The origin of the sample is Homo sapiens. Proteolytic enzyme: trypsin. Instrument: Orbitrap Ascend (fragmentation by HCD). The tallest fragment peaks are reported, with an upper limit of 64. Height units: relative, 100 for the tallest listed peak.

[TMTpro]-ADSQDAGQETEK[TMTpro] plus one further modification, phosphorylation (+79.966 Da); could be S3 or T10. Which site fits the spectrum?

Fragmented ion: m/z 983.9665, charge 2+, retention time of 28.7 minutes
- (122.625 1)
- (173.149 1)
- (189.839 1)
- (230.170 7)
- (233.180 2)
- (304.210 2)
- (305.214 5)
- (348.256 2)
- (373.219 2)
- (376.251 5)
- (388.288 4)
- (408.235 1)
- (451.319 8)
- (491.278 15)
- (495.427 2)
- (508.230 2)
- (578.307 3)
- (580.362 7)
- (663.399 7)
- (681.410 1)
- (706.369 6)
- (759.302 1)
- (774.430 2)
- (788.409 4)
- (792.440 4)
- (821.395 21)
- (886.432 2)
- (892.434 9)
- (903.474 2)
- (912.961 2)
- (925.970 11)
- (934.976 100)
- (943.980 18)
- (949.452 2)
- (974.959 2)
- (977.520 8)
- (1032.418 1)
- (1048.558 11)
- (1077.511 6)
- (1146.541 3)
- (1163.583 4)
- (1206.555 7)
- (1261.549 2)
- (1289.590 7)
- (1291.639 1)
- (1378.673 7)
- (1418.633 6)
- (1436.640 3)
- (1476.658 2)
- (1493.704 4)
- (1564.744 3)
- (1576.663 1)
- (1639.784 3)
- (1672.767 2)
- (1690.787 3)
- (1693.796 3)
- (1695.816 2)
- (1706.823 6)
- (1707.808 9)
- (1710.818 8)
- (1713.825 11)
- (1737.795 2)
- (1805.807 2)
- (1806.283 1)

T10 is the modified position, so the peptide reads [TMTpro]-ADSQDAGQET[Phospho]EK[TMTpro]. There is a fit between b5 at 821.395, b6 at 892.434 and b9 at 1206.555 and T10, and none between b5 at 821.395, b6 at 892.434 and b9 at 1206.555 and S3.

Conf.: 0.99
Explained peaks: y1 (451.319) | y2 (580.362) | y7 (1146.541) | y10 (1476.658) | b1 (376.251) | b2 (491.278) | b3 (578.307) | b4 (706.369) | b5 (821.395) | b6 (892.434) | b7 (949.452) | b8 (1077.511) | b9 (1206.555) | y3-H3PO4 (663.399) | y4-H3PO4 (792.440) | y6-H3PO4 (977.520) | y7-H3PO4 (1048.558) | y8-H3PO4 (1163.583) | y9-H3PO4 (1291.639) | y10-H3PO4 (1378.673) | y11-H3PO4 (1493.704) | b10-H3PO4 (1289.590) | b11-H3PO4 (1418.633) | a1 (348.256) | precursor-H3PO4++ (934.976) | precursor-H2O++ (974.959) | cleaved tag (305.214)